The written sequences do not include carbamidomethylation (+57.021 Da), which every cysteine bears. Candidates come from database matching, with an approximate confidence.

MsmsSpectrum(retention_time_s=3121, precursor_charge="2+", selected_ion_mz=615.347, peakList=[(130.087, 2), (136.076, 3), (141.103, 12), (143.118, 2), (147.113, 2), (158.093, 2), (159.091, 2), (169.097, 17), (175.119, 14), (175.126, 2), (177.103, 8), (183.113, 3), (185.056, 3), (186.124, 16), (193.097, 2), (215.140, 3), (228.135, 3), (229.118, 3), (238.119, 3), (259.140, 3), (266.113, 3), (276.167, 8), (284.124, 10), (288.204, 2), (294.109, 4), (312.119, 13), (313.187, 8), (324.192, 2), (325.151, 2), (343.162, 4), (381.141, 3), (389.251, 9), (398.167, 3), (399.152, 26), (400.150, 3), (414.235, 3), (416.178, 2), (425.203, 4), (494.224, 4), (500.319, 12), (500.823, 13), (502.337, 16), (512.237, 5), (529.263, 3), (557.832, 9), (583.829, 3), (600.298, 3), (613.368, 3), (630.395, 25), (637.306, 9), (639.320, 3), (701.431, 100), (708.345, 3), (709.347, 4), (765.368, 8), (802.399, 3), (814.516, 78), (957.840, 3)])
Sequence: (carb)-DEKLAQLITR
Reliability: toss-up, 40%
Other possibilities: (carb)-DEKLAQIITR (toss-up, 40%); DEK(carb)LAQLITR (long shot, 5%)
Precursor neutral mass: 1228.679 Da
Ions assigned (best match):
y1+ +R: 175.119
y2+ +T: 276.167
y3+ +I: 389.251
y4+ +L: 502.337
y5+ +Q: 630.395
y6+ +A: 701.431
y7+ +L: 814.516
b3+ +(carb)-DEK: 416.178
b4+ +L: 529.263
b5+ +A: 600.298
y1-NH3+: 158.093
y2-NH3+: 259.140
y5-NH3+: 613.368
b3-H2O+: 398.167
b3-NH3+: 399.152
b4-NH3+: 512.237
internal IT: 215.140
internal LAQ: 313.187

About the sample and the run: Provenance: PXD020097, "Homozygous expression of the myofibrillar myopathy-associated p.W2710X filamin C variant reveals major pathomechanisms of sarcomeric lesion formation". Source species: Mus musculus. Sample conditions: material: soleus muscle fiber sarcoplasm, laser-microdissected; extract: tryptic digest. Proteins were proteolysed with trypsin. Instrument used: Q Exactive.